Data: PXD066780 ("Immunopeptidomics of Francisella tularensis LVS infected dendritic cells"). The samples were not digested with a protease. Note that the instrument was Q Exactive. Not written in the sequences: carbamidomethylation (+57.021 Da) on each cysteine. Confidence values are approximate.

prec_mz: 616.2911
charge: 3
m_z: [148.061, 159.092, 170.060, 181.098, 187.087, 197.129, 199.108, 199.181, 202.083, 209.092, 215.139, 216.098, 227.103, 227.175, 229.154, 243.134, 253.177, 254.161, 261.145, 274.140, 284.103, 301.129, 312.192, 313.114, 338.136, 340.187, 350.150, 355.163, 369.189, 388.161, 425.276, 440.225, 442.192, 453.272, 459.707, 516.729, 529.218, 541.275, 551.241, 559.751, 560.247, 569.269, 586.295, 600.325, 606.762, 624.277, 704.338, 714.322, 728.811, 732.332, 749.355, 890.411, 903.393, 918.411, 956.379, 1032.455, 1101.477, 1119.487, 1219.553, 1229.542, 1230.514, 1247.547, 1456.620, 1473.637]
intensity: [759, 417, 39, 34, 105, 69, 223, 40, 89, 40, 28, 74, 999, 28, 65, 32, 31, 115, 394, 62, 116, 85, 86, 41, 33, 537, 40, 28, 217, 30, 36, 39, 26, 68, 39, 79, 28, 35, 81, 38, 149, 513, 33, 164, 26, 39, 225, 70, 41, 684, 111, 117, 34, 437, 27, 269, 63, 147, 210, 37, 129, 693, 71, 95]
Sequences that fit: {"RPDAEYWNSQPEILE": 0.99}
Elemental formula: C82H119N21O28
Error: -1.0 ppm
Backbone bonds with an ion: 12 of 14
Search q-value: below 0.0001
Measured neutral mass: 1845.851 Da
Order not shown by the fragments: R1-P2, P11-E12
Fragment assignments:
internal-PE 227.103
y1+ 148.061
b10+ 1247.547
b6+ 732.332
internal-PEI 340.187
b5+ 569.269
b7+ 918.411
imm(W) 159.092
y2+ 261.145
b8+ 1032.455
a6+ 704.338
internal-PE-CO 199.108
b3+ 369.189
a10+ 1219.553
y5+ 600.325
b9++ 560.247
b9+ 1119.487
b10-NH3+ 1230.514
a7+ 890.411
b2+ 254.161
b12+ 1473.637
internal-NS 202.083
internal-WN 301.129
b9-H2O++ 551.241
b8++ 516.729
internal-SQ 216.098
b12-NH3+ 1456.620
b6-H2O+ 714.322
internal-PEIL 453.272
b9-H2O+ 1101.477
b12-NH3++ 728.811
internal-PE-H2O 209.092
internal-YW 350.150
internal-IL-CO 199.181
b10++ 624.277
b4+ 440.225
b7++ 459.707
b10-H2O+ 1229.542
a5+ 541.275
y2-H2O+ 243.134
internal-WNS 388.161
internal-QPE 355.163
internal-IL 227.175
internal-SQPE 442.192